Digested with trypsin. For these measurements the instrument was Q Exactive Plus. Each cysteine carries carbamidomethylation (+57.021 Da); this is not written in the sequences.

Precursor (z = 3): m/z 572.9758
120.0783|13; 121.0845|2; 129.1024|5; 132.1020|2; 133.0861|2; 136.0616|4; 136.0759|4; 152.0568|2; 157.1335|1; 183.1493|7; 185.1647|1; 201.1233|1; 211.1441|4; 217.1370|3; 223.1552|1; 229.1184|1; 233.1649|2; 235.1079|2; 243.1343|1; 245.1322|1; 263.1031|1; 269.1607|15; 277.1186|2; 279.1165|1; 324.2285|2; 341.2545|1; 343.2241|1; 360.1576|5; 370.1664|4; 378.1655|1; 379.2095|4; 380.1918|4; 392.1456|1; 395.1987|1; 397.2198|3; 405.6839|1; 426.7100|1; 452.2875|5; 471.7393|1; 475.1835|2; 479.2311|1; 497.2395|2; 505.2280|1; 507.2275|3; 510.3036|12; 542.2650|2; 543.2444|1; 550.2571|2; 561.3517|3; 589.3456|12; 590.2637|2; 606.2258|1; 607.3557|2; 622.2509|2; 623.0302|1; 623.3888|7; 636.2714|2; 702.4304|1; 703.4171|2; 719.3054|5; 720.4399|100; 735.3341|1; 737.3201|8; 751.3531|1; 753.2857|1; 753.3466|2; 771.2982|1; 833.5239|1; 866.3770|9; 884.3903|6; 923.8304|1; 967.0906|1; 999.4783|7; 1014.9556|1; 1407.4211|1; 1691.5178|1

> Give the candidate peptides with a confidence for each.
MLDFETFLPILQHI
Confidence in the match: near certain, 99%
Alternative assignments: none found

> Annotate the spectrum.
132.10: y1
183.15: LP-CO internal
201.12: LD-CO internal
211.14: LP internal
217.14: a2
229.12: LD internal
235.11: DF-CO internal
245.13: b2
263.10: DF internal
269.16: y2
277.12: FE internal
324.23: LPI internal
360.16: b3
378.17: FET internal
379.21: y3-H2O
380.19: y3-NH3
392.15: DFE internal
397.22: y3
452.29: PILQ internal
479.23: a4
505.23: LDFE internal
507.23: b4
510.30: y4
589.35: PILQH internal
623.39: y5
636.27: b5
703.42: y6-NH3
719.31: b6-H2O
720.44: y6
737.32: b6
833.52: y7
866.38: b7-H2O
884.39: b7

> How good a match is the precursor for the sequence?
The computed m/z is 572.9725; the error is therefore +5.8 ppm.